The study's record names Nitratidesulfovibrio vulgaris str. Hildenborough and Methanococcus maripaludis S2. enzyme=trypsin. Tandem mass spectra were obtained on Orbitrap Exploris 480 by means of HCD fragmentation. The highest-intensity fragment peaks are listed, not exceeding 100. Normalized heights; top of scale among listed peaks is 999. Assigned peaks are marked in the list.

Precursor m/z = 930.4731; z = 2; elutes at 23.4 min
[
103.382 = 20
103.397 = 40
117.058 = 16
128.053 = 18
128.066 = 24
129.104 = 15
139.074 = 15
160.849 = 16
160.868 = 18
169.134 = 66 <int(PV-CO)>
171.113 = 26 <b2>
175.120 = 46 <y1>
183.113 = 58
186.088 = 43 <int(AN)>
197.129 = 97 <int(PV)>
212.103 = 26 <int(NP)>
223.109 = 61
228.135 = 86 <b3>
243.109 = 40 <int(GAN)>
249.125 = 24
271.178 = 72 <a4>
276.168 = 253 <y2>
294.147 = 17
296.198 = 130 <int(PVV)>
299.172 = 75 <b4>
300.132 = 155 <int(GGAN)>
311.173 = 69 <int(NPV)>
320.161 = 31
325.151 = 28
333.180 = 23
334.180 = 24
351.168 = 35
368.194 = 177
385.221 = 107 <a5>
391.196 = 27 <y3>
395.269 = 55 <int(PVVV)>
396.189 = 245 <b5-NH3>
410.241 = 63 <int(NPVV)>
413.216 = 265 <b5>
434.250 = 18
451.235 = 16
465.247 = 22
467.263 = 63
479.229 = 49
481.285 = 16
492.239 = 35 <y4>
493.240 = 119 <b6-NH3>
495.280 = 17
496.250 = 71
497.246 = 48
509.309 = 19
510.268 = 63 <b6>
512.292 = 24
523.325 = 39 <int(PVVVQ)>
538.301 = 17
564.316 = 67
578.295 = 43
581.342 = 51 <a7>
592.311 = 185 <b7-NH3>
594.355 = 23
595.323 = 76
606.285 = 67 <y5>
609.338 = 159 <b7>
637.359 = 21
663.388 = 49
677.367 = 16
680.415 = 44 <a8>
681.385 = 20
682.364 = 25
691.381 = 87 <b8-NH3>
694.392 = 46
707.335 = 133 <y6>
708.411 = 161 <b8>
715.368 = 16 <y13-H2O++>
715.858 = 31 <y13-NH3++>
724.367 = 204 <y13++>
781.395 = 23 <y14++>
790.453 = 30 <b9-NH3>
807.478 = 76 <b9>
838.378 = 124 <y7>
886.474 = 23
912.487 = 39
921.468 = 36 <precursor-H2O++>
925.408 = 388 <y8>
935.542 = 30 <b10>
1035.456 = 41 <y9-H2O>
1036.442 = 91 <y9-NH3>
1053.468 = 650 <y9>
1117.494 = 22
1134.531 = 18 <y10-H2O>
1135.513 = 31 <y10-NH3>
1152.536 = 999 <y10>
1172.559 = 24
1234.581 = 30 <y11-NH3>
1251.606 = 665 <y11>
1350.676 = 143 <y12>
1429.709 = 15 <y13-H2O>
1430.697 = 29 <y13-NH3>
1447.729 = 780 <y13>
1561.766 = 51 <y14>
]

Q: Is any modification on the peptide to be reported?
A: The answer is no.

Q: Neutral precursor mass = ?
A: The calculation (m/z − 1.00728) × 2 returns 1858.932 Da.

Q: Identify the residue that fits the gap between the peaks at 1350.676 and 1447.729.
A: The residue matching the gap of 97.053 is proline (P), residue mass 97.053.

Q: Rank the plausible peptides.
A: IGGANPVVVQSMTNTDTR (0.99)

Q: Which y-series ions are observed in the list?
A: y1, y2, y3, y4, y5, y6, y7, y8, y9, y10, y11, y12, y13 and y14.

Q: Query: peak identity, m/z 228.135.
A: For m/z 228.135, the assignment is b3: the first 3 residues (IGG), charge 1+.

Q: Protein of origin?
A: 4-hydroxy-3-methylbut-2-en-1-yl diphosphate synthase (flavodoxin) (ispG, Q72CD9, Nitratidesulfovibrio vulgaris), residues 41 to 58.

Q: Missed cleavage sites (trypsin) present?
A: Missed cleavages: none.